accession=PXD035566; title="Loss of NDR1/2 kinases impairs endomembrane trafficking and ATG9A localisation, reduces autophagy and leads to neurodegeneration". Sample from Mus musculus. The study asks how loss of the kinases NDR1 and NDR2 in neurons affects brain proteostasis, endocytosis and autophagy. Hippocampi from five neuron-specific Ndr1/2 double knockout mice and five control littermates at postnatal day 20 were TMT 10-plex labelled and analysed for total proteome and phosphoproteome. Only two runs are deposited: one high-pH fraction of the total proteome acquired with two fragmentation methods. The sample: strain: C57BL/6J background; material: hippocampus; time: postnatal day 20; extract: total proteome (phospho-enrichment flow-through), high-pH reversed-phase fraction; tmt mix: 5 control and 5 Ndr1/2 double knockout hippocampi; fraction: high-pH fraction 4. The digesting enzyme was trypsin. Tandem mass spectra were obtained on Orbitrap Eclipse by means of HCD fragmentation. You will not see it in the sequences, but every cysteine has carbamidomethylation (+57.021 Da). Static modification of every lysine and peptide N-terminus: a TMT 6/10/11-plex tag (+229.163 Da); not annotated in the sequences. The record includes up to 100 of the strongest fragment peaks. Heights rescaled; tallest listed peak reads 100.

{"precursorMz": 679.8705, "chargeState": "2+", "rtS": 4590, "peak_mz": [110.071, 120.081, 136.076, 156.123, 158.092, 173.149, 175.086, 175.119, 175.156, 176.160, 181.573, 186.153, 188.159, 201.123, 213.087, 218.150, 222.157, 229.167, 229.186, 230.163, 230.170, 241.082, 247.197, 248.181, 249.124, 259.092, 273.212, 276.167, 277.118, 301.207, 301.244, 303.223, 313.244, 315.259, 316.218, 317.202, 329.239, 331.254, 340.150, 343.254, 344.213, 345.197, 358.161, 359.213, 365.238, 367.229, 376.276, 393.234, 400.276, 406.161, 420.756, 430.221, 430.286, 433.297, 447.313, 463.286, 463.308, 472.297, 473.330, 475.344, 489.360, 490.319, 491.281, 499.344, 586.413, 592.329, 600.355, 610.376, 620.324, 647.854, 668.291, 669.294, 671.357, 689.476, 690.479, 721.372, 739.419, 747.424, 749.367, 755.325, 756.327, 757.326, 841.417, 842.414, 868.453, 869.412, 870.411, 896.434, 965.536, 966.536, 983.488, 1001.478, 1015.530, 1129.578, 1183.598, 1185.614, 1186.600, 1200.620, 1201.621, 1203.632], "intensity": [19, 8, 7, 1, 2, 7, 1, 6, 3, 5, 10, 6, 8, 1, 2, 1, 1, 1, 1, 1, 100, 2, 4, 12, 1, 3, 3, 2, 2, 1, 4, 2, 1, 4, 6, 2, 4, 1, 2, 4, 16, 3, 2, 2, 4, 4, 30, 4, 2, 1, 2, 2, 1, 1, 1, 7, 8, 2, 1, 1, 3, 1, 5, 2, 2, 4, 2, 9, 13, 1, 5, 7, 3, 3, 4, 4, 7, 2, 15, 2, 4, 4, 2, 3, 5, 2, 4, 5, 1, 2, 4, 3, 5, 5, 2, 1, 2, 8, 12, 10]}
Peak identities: whole tag at 230.170, y1 at 376.276, b1 at 344.213, b4 at 749.367, b3 at 620.324, y3 at 610.376, F immonium at 120.081, y2 at 463.308, a2 at 463.286, y4 at 739.419, a1 at 316.218, b5 at 896.434, b2 at 491.281, y6 at 1015.530, y5 at 868.453, a3 at 592.329, a4 at 721.372, parent-NH3²⁺ at 671.357, int. FEE at 406.161
Best hit: NFEEFSK
How sure: 0.99
Other contenders: none found
Modified residues: only the fixed ones
Formula: C57[13C]8H97N11[15N]2O18
Calculated monoisotopic mass: 1357.7284 Da
Precursor mass error: -1.4 ppm
Bond coverage: 6 of 6
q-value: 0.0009
Protein's organism: Mus musculus
Residues the ladder does not order: none